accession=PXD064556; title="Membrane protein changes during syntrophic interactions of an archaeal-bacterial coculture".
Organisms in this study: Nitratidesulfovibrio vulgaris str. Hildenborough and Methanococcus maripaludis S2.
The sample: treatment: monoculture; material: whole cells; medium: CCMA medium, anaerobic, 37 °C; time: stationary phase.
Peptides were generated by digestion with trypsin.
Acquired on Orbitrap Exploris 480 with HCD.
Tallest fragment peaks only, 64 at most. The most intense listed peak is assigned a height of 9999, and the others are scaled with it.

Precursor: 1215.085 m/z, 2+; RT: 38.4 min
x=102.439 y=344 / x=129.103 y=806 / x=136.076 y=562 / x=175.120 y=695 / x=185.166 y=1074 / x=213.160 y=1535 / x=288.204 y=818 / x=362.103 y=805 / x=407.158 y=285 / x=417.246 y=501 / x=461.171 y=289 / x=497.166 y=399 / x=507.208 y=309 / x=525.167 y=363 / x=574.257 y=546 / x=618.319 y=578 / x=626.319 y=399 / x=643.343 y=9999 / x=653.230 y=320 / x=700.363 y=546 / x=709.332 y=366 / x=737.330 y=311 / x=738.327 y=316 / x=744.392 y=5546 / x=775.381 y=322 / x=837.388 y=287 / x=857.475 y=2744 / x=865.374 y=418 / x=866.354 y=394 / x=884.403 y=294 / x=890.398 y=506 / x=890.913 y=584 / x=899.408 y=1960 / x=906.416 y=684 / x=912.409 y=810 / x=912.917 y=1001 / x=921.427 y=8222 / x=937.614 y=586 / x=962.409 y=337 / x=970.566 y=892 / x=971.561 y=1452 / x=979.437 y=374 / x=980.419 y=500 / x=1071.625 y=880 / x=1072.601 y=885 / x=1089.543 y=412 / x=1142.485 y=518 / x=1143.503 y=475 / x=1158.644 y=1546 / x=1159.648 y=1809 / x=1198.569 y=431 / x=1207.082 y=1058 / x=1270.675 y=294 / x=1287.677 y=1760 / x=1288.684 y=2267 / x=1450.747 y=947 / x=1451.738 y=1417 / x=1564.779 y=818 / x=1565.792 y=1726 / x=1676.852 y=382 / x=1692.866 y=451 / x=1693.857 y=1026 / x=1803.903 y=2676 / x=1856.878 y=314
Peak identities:
175.120,y1 +R
288.204,y2 +L
417.246,y3 +E
643.343,y5 +PE
744.392,y6 +T
857.475,y7 +L
970.566,y8 +L
1071.625,y9 +T
1158.644,y10 +S
1287.677,y11 +E
1450.747,y12 +Y
1564.779,y13 +N
1692.866,y14 +Q
213.160,b2 +IV
574.257,b5 +MDD
737.330,b6 +Y
865.374,b7 +Q
979.437,b8 +N
1142.485,b9 +Y
626.319,y5-NH3
1270.675,y11-NH3
962.409,b8-NH3
185.166,a2
837.388,a7
362.103,int(MDD)
407.158,int(DYQ)
461.171,int(VMDD)
525.167,int(MDDY)
136.076,Y immonium
1159.648,y10 M+1
1288.684,y11 M+1
Assignment: IVMDDYQNYESTLLTPEELR
Assignment confidence: 0.50
Lower-ranked matches: IVMDDYQNYESTLITPEELR 0.50
I/L variants: identical fragment masses.
Neutral mass: 2428.155 Da